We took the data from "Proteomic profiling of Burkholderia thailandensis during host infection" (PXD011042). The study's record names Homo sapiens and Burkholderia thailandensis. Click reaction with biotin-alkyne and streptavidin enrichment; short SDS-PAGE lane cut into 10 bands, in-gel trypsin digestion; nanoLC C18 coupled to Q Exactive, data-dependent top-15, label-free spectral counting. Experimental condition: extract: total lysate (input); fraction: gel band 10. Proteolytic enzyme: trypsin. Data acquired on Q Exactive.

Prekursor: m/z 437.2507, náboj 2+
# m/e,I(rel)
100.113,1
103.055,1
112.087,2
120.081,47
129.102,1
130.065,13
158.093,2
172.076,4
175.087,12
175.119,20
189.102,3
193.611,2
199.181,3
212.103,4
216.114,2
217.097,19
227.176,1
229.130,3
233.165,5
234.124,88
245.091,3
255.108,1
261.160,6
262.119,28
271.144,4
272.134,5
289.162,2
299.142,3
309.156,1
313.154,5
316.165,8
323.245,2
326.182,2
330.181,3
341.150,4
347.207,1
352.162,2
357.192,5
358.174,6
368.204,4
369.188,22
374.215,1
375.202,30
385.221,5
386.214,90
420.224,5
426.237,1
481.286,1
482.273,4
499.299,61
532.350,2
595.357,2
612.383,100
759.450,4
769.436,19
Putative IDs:
* NFLIPNR (0.99)
PTMs: none | Calculated mass: 872.4868 Da | Explained intensity: 81% | Bond coverage: 6 of 6 | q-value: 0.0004 | Protein: Large ribosomal subunit protein bL9 (rplI, Q2SWJ6) | Protein's organism: Burkholderia thailandensis | Measured neutral mass: 872.487 Da | Order not shown by the fragments: none
Marked peaks:
m/z 112.087: immonium R-NH3
m/z 120.081: immonium F
m/z 158.093: y1-NH3
m/z 175.119: y1
m/z 199.181: int(LI-CO)
m/z 212.103: int(PN)
m/z 227.176: int(LI)
m/z 233.165: int(FL-CO)
m/z 234.124: a2
m/z 245.091: b2-NH3
m/z 261.160: int(FL)
m/z 262.119: b2
m/z 272.134: y2-NH3
m/z 289.162: y2
m/z 347.207: a3
m/z 357.192: b3-H2O
m/z 358.174: b3-NH3
m/z 368.204: y3-H2O
m/z 369.188: y3-NH3
m/z 375.202: b3
m/z 386.214: y3
m/z 481.286: y4-H2O
m/z 482.273: y4-NH3
m/z 499.299: y4
m/z 595.357: y5-NH3
m/z 612.383: y5
m/z 759.450: y6